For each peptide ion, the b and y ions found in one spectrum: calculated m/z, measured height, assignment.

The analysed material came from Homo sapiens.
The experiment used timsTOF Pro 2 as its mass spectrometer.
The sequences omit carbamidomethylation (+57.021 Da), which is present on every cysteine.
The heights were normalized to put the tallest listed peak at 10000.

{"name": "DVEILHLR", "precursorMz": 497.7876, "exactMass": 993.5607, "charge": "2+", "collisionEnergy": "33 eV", "mass": [288.203,344.145,425.262,538.346,651.430,780.473,879.541], "intensity": [3354,5391,10000,6709,5210,5928,2156], "ion": ["y2","b3","y3","y4","y5","y6","y7"]}

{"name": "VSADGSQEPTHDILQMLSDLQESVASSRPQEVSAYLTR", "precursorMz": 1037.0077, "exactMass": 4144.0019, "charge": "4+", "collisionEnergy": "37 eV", "mass": [517.225,582.306,645.284,660.357,669.302,703.873,747.389,774.326,782.908,789.873,832.442,855.394,875.958,911.936,940.479,955.452,1004.508,1012.965,1069.507,1118.564,1133.536,1162.080,1163.605,1198.058,1218.622,1284.142,1578.740], "intensity": [5391,5625,3125,6406,9141,5938,7969,4766,10000,5938,4609,4844,5781,9219,6953,2266,4688,5000,5000,4922,6875,4219,5078,5156,1797,8828,3359], "ion": ["b6","y10(2+)","b7","y11(2+)","b13(2+)","y12(2+)","y13(2+)","b8","y14(2+)","b15(2+)","y15(2+)","b16(2+)","y16(2+)","b17(2+)","y17(2+)","b18(2+)","y18(2+)","b19(2+)","b20(2+)","y20(2+)","b21(2+)","y21(2+)","y10","b22(2+)","y22(2+)","y23(2+)","b15"]}

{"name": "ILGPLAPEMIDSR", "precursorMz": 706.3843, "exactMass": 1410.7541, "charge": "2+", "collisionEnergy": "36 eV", "mass": [262.151,284.197,377.178,381.250,490.262,494.334,565.371,621.302,847.398,918.435,1031.519,1128.572,1185.593,1298.677], "intensity": [7295,7412,7412,8472,7998,10000,7529,4941,2354,5649,8940,4707,4824,7178], "ion": ["y2","b3","y3","b4","y4","b5","b6","y5","y7","y8","y9","y10","y11","y12"]}

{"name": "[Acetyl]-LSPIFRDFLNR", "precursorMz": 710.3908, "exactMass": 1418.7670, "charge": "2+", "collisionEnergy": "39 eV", "mass": [340.187,453.271,600.339,820.442,967.511,1080.595], "intensity": [10000,9199,4600,6001,3799,8198], "ion": ["b3","b4","b5","y6","y7","y8"]}

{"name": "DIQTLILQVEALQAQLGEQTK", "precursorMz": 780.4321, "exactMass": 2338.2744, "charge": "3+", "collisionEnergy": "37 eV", "mass": [248.160,458.225,505.262,558.306,562.283,571.309,675.367,684.393,797.477,803.426,874.463,1002.521,1115.605,1153.646,1536.863], "intensity": [10000,5327,2336,6636,9253,3179,3179,4111,841,6167,4766,1028,4766,2710,1776], "ion": ["y2","b4","y4","y10(2+)","y5","b5","y6","b6","b7","y7","y8","y9","y10","b10","b14"]}

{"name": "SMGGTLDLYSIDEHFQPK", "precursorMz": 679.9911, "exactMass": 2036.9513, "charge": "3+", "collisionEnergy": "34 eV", "mass": [244.166,276.101,372.224,434.170,450.714,507.256,519.293,550.772,632.304,656.352,688.846,746.359,785.394,802.901,900.421,910.447,938.429,946.430,1013.505,1100.537,1263.600,1376.684], "intensity": [4016,1895,985,5229,10000,3940,5986,5605,3181,5605,5835,6816,4773,5454,4470,7729,2424,3408,4924,4395,4016,3635], "ion": ["y2","b3","y3","b5","y7(2+)","y8(2+)","y4","y9(2+)","y10(2+)","y5","y11(2+)","y12(2+)","y6","y13(2+)","y7","y16(2+)","b9","b17(2+)","y8","y9","y10","y11"]}

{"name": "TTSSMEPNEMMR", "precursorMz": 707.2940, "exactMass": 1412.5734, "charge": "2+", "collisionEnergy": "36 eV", "mass": [437.200,508.207,680.285,734.303,777.338,906.381,1037.421,1124.453,1211.485,1239.469], "intensity": [3967,3967,744,1570,10000,6035,5537,5537,2561,3140], "ion": ["y3","b5","y5","b7","y6","y7","y8","y9","y10","b11"]}